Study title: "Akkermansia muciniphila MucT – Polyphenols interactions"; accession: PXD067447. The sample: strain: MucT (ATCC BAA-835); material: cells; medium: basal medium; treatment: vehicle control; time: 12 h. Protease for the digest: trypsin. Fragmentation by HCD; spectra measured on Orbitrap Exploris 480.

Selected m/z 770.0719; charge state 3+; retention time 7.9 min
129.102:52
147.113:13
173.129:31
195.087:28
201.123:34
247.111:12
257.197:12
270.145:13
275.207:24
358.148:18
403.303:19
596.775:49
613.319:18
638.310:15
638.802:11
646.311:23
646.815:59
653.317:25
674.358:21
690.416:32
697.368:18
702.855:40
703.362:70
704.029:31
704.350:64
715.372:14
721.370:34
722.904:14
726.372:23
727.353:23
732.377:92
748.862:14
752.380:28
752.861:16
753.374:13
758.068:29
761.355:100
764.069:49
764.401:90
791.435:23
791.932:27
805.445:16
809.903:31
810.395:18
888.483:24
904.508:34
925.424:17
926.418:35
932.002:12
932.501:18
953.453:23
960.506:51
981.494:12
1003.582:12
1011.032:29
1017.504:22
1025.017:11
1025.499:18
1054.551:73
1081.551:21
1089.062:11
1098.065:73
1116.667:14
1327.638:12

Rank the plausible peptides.
ISSTGSGHHRGDLVVDSAEKKK
Match confidence: firm, 99%
Not ruled out: -

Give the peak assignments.
y1-H2O (129.10), y1 (147.11), a2 (173.13), internal GH (195.09), b2 (201.12), y2-H2O (257.20), b3-H2O (270.15), y2 (275.21), y3 (403.30), b12 2+ (596.78), b13 2+ (653.32), y19 3+ (674.36), y6 (690.42), b14 2+ (702.86), y13 2+ (722.90), y21 3+ (732.38), b15 2+ (752.38), parent-H2O 3+ (764.07), parent-NH3 3+ (764.40), y14 2+ (791.44), y14 2+ isotope (791.93), y7 (805.45), b16 2+ (809.90), y16 2+ (888.48), y8 (904.51), y17 2+ (932.00), y17 2+ isotope (932.50), b19 2+ (953.45), y18 2+ (960.51), y9 (1003.58), y19 2+ (1011.03), b20 2+ (1017.50), y20 2+ (1054.55), b21 2+ (1081.55), y21-H2O 2+ (1089.06), y21 2+ (1098.07), y10 (1116.67)